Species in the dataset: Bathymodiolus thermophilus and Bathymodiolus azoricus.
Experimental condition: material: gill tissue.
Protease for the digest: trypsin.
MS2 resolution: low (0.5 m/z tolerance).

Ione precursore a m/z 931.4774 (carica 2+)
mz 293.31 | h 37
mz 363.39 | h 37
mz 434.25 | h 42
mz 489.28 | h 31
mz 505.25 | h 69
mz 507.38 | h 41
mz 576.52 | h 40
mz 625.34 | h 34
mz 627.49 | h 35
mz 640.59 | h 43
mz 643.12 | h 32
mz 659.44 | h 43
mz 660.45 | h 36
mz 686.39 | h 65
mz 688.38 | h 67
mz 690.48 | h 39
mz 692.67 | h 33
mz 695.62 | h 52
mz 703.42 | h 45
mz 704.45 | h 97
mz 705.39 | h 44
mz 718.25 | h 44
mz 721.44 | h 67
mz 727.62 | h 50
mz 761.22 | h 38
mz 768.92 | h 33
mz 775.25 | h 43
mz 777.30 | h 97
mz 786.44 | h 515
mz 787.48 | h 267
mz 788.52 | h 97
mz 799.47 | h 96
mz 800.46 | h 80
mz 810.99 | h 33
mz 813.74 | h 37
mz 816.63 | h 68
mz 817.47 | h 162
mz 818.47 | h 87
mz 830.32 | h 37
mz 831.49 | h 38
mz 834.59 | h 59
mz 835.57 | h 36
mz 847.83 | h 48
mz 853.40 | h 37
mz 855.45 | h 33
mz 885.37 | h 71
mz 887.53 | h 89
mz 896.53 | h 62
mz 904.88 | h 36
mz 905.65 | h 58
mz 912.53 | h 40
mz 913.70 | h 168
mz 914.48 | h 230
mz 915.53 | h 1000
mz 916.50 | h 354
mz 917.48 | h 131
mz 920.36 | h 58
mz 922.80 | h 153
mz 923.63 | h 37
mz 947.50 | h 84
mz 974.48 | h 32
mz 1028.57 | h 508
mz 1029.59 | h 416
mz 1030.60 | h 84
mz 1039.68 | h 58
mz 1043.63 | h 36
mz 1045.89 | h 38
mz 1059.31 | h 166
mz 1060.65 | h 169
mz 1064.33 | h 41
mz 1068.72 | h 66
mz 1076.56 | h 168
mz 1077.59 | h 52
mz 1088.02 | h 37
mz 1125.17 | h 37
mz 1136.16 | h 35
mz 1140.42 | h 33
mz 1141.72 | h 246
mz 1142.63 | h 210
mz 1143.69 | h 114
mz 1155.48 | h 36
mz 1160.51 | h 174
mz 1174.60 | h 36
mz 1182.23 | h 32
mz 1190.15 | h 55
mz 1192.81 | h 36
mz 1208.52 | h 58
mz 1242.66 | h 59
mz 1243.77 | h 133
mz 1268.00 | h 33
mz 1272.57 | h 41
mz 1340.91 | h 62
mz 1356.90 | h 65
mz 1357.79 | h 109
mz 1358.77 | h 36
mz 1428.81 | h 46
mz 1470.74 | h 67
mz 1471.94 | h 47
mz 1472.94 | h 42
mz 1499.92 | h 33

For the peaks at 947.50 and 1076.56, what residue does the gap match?
The peaks are 129.06 apart, matching glutamate (E) with residue mass 129.04.

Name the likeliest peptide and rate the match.
YEVNNTLIEPLAAAGMR
Posterior probability: 99%

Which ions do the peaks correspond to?
434.25 = y4, 505.25 = y5, 786.44 = y8, 915.53 = y9, 1028.57 = y10, 1141.72 = y11, 1242.66 = y12, 1470.74 = y14, 721.44 = b6, 947.50 = b8, 1076.56 = b9, 1357.79 = b12, 1428.81 = b13, 1499.92 = b14, 489.28 = b4-NH3, 703.42 = b6-H2O, 704.45 = b6-NH3, 817.47 = b7-NH3, 922.80 = p-H2O²⁺, 705.39 = b6-NH3 isotope, 787.48 = y8 isotope, 818.47 = b7-NH3 isotope, 916.50 = y9 isotope, 1029.59 = y10 isotope, 1077.59 = b9 isotope, 1142.63 = y11 isotope, 1358.77 = b12 isotope, 1471.94 = y14 isotope

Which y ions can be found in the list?
y4, y5, y8, y9, y10, y11, y12 and y14.

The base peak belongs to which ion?
The ion y9 gives the peak at m/z 915.53; it corresponds to the last 9 residues (EPLAAAGMR), charge 1+.

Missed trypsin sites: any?
Zero.